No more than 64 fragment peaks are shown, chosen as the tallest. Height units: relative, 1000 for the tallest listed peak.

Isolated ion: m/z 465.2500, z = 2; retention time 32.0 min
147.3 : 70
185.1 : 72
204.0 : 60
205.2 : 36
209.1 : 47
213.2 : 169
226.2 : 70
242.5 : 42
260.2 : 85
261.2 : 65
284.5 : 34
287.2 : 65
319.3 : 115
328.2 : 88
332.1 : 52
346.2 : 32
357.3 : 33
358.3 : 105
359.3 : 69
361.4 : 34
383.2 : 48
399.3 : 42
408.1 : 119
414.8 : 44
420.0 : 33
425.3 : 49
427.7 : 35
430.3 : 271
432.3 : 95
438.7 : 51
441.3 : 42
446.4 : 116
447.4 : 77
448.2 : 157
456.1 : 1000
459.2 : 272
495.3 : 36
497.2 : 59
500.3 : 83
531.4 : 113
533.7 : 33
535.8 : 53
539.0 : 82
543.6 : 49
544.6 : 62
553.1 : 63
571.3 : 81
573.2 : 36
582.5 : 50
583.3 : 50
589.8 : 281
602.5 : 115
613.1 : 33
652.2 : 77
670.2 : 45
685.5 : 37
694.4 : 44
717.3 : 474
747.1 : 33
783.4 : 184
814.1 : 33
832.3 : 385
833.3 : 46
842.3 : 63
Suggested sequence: PDDATAVLK
ID confidence: 99%
Modifications: none; Chemical formula: C40H68N10O15; Calculated mass: 928.4866 Da; Matched intensity: 51%; Backbone bonds with an ion: 8 of 8; Protein match: Glucose-6-phosphate isomerase (pgi, A0A1M5WR47); Organism: Butyrivibrio fibrisolvens; Measured neutral mass: 928.485 Da; Specificity: one end was not made by the enzyme
Ions assigned: 147.3 y1, 185.1 a2, 213.2 b2, 260.2 y2, 328.2 b3, 399.3 b4, 430.3 y4, 456.1 p-18(2+), 500.3 b5, 531.4 y5, 571.3 b6, 602.5 y6, 670.2 b7, 717.3 y7, 783.4 b8, 832.3 y8, 833.3 y8 13C

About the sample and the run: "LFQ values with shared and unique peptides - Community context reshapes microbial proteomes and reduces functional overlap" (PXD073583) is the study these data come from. Conditions of this sample: medium: YCFA medium. Cleavage enzyme: trypsin. Fragmentation = CID. MS2 resolution: low (0.5 m/z tolerance).